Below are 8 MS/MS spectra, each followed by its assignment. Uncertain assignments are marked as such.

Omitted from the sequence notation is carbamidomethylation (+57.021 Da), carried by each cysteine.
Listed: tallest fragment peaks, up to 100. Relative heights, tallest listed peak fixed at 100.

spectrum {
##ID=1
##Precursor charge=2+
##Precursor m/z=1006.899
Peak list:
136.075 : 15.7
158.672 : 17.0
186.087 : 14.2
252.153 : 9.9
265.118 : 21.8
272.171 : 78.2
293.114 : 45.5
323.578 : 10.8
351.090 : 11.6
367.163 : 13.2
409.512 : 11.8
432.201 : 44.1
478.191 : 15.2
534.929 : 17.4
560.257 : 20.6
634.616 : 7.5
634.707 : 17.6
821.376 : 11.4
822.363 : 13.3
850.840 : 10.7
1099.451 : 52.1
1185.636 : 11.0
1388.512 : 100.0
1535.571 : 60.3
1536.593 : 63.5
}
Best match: YEGQFCEYDNFQCPR
Certainty: high
Source protein: Integrin beta-4 (ITGB4, P16144) | Species: Homo sapiens
Annotated peaks:
mz,ion
136.075,imm. Y
186.087,internal-GQ
265.118,a2
272.171,y2
293.114,b2
432.201,y3
478.191,b4
560.257,y4
821.376,y6
1099.451,y8
1388.512,y10

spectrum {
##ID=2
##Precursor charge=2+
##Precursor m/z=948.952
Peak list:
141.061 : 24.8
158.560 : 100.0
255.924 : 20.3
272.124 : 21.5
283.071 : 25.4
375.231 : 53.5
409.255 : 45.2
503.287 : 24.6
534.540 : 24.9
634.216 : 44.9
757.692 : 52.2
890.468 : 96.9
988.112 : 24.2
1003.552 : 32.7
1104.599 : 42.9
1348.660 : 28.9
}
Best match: TSTMQDETLNSSVQSIR
Certainty: fairly high
Source protein: ETS-related transcription factor Elf-1 (ELF1, P32519) | Species: Homo sapiens
Annotated peaks:
mz,ion
272.124,b3-H2O
375.231,y3
503.287,y4
890.468,y8
1003.552,y9
1104.599,y10
1348.660,y12

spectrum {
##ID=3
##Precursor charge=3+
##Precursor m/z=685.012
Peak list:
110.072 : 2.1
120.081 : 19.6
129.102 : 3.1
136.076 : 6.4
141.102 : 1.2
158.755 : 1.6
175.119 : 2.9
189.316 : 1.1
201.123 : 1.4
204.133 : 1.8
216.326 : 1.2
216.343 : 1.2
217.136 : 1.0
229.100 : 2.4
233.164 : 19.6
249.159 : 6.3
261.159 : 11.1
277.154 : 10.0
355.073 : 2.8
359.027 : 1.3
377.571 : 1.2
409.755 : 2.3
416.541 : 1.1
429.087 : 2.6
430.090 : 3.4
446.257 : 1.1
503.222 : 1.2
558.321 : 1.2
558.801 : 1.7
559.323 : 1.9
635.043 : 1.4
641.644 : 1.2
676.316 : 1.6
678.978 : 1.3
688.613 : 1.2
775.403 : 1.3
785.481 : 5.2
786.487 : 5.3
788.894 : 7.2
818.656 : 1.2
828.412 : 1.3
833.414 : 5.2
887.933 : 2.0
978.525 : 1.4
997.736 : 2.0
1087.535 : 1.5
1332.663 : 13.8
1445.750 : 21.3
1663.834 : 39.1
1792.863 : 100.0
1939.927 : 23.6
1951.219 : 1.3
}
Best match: LFESMLSECRDAIQVVR
Certainty: high
Source protein: Signal recognition particle subunit SRP68 (SRP68, Q9UHB9) | Species: Homo sapiens
Annotated peaks:
mz,ion
120.081,imm. F
175.119,y1
201.123,internal-LS
233.164,a2
261.159,b2
558.801,y9++
788.894,y13++
887.933,y15-H2O++
1332.663,y11
1445.750,y12
1663.834,y14
1792.863,y15
1939.927,y16

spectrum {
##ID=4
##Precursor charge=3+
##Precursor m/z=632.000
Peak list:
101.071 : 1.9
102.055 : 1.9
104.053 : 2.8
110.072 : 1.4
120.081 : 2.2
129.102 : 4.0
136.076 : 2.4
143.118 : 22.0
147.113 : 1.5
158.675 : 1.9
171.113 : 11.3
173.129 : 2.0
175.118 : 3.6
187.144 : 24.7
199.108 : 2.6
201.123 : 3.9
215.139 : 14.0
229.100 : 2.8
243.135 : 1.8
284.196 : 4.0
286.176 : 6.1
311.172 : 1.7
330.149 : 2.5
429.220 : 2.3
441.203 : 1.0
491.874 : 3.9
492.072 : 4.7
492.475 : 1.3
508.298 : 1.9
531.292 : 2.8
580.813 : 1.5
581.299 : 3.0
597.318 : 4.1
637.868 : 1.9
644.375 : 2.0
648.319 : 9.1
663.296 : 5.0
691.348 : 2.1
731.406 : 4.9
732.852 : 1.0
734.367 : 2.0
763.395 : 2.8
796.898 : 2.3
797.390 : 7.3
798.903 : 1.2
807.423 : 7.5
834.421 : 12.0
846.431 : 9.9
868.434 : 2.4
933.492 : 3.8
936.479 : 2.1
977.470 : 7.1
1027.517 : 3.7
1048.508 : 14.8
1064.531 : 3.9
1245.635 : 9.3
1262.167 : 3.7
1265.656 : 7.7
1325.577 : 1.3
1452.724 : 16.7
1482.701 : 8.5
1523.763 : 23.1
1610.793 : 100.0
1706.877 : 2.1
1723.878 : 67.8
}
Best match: GIISAADRLEAAEMYRK
Certainty: high
Source protein: Uridine 5'-monophosphate synthase (UMPS, P11172) | Species: Homo sapiens
Annotated peaks:
mz,ion
102.055,imm. E
104.053,imm. M
129.102,y1-H2O
136.076,imm. Y
143.118,a2
147.113,y1
171.113,b2
173.129,internal-IS-CO
201.123,internal-IS
215.139,internal-LE-CO
243.135,internal-LE
284.196,b3
597.318,y4
691.348,y11++
796.898,y14-H2O++
797.390,y6
868.434,y7
1452.724,y12
1523.763,y13
1610.793,y14
1723.878,y15

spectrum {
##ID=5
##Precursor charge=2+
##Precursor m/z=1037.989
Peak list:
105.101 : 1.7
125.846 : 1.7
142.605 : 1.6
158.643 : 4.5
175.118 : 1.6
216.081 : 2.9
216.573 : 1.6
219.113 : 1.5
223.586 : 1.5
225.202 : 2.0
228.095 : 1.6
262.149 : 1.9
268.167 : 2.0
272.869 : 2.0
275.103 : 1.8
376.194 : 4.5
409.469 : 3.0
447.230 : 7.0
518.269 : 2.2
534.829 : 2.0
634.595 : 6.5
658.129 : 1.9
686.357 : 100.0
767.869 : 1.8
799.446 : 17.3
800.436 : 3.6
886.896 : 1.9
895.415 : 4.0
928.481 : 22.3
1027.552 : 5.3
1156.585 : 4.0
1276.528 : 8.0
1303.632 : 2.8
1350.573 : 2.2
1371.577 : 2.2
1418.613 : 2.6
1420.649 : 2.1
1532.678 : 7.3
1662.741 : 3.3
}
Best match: ITAQENDM(ox)EVELPAAANSR
Certainty: high
Source protein: Kinesin-like protein KIF2C (KIF2C, Q99661) | Species: Homo sapiens
Annotated peaks:
mz,ion
175.118,y1
262.149,y2
268.167,b3-H2O
376.194,y3
447.230,y4
518.269,y5
686.357,y7
799.446,y8
886.896,y16-NH3++
895.415,y16++
928.481,y9
1027.552,y10
1156.585,y11
1276.528,b11
1303.632,y12
1532.678,y14

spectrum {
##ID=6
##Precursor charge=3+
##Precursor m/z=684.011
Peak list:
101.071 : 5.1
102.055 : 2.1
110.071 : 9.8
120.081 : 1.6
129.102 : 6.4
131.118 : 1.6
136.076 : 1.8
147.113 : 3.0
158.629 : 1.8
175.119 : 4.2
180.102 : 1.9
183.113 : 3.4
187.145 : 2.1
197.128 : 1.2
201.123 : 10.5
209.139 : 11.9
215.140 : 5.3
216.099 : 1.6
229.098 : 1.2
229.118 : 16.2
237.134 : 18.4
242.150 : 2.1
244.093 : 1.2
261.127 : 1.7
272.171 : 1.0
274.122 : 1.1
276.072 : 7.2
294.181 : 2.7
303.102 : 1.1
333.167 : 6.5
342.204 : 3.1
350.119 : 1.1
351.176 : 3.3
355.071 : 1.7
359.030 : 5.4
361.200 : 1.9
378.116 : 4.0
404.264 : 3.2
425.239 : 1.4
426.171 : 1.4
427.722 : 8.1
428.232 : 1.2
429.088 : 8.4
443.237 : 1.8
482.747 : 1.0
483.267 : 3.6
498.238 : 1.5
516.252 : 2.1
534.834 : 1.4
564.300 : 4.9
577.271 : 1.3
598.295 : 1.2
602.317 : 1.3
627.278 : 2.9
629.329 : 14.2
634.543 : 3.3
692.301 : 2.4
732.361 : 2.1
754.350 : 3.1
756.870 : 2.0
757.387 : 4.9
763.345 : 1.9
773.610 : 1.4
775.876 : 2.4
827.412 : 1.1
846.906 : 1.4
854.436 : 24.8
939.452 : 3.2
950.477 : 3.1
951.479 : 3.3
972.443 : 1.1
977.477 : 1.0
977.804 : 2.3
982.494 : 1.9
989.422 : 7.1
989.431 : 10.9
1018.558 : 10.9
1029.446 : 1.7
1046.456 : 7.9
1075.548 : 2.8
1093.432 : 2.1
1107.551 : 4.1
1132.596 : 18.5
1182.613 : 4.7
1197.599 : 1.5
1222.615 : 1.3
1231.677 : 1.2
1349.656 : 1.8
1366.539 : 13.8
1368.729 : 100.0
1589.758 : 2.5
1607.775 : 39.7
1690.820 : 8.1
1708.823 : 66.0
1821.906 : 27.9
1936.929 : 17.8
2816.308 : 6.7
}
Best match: LDLTGSSGHSLQPQPRDEL
Certainty: high
Source protein: Inactive glycosyltransferase 25 family member 3 (CERCAM, Q5T4B2) | Species: Homo sapiens
Annotated peaks:
mz,ion
101.071,imm. Q
102.055,imm. E
110.071,imm. H
187.145,internal-LT-CO
197.128,internal-LT-H2O
201.123,a2
215.140,internal-LT
229.118,b2
242.150,internal-LQ
342.204,b3
425.239,b4-H2O
427.722,y7++
482.747,y8-H2O++
629.329,y5
732.361,y13++
757.387,y6
775.876,y14++
854.436,y7
982.494,y8
1182.613,y10
1589.758,y15-H2O
1607.775,y15
1690.820,y16-H2O
1708.823,y16
1821.906,y17
1936.929,y18

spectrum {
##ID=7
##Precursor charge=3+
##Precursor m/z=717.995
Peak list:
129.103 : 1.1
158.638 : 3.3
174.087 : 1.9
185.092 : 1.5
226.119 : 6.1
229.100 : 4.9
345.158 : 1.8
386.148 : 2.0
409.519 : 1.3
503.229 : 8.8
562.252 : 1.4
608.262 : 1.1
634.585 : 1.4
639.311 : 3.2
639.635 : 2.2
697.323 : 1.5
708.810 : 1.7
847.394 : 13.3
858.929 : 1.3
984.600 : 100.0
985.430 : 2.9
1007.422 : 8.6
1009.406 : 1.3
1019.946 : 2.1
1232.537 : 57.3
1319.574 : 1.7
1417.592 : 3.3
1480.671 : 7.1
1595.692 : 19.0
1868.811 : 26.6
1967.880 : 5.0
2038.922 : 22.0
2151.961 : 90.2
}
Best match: LAHEDAECEKLM(ox)ELYER
Certainty: low
Annotated peaks:
mz,ion
226.119,b4++
1019.946,y16++
1967.880,y15
2038.922,y16
2151.961,precursor

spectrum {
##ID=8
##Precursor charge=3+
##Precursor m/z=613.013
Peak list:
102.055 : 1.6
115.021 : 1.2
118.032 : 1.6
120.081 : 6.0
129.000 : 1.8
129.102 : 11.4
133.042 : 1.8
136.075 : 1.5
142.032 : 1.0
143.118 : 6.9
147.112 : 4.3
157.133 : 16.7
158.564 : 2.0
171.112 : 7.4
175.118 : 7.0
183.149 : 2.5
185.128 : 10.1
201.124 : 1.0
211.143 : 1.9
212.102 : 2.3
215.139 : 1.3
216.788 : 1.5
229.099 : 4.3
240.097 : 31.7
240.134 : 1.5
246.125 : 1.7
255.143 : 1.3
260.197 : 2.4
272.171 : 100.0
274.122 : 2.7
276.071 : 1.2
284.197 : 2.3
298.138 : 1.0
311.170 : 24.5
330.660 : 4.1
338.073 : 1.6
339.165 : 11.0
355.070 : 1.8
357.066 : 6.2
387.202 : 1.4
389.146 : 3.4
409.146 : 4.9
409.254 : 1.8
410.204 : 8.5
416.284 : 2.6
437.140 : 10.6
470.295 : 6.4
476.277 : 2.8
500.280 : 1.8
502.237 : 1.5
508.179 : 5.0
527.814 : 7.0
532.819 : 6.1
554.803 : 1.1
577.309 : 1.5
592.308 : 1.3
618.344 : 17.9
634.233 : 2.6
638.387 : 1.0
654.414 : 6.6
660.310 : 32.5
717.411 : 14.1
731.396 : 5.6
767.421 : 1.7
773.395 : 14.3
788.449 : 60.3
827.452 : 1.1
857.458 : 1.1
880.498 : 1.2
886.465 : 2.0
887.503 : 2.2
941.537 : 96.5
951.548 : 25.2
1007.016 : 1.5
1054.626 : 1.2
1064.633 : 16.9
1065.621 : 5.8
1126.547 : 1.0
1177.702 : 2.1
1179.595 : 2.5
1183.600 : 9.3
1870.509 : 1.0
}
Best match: ALLEKVPAELICLDPR
Certainty: high
Source protein: WD repeat-containing protein 46 (WDR46, O15213) | Species: Homo sapiens
Annotated peaks:
mz,ion
102.055,imm. E
133.042,imm. C(cam)
157.133,a2
175.118,y1
185.128,b2
246.125,internal-IC-CO
255.143,y2-NH3
272.171,y2
274.122,internal-IC
298.138,internal-PAE
330.660,y5++
387.202,y3
389.146,internal-CLD
470.295,internal-LEKV
476.277,b9++
500.280,y4
532.819,b10++
592.308,y10++
654.414,b6
660.310,y5
717.411,b13-NH3++
773.395,y6
951.548,b9
1064.633,b10
1183.600,y10

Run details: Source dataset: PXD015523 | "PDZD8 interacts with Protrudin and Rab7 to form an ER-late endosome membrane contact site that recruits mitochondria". Material from Homo sapiens was analysed. Protease for the digest: trypsin. Acquired on Q Exactive Plus. The software merged each recognised isotope cluster into one peak at charge 1.